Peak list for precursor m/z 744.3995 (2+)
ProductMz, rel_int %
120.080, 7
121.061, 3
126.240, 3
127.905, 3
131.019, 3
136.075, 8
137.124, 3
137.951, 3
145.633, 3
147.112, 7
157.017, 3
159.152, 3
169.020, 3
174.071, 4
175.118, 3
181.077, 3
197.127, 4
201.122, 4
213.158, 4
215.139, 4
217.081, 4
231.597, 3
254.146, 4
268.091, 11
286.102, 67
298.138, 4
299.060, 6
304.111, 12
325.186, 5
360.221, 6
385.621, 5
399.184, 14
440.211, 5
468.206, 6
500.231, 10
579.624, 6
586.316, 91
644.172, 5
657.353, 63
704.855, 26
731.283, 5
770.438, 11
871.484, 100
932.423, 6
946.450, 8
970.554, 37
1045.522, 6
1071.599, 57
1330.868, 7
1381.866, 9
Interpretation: DSTITVTLAPENVK 99%
Modified residues: none
Elemental formula: C64H110N16O24
Precursor error: -2.3 ppm
Explained intensity: 74%
Bond coverage: 9 of 13
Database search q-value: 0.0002
Observed mass: 1486.784 Da
Residues the ladder does not order: D1-T3, P10-E11, N12-V13
Fragment matches: 147.112 = y1, 197.127 = internal TI-H2O, 201.122 = internal TV, 215.139 = internal TI, 286.102 = b3-H2O, 298.138 = internal APE, 304.111 = b3, 360.221 = y3, 399.184 = b4-H2O, 440.211 = internal PENV, 500.231 = b5-H2O, 586.316 = y5, 657.353 = y6, 770.438 = y7, 871.484 = y8, 970.554 = y9, 1071.599 = y10

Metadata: This one is from Arabidopsis thaliana. Conditions of this sample: strain: Col-0; extract: anti-YFP co-immunoprecipitate. Peptides were generated by digestion with trypsin. Recorded on Q Exactive. Where isotope peaks gave a fragment's charge, it was converted to its singly charged m/z.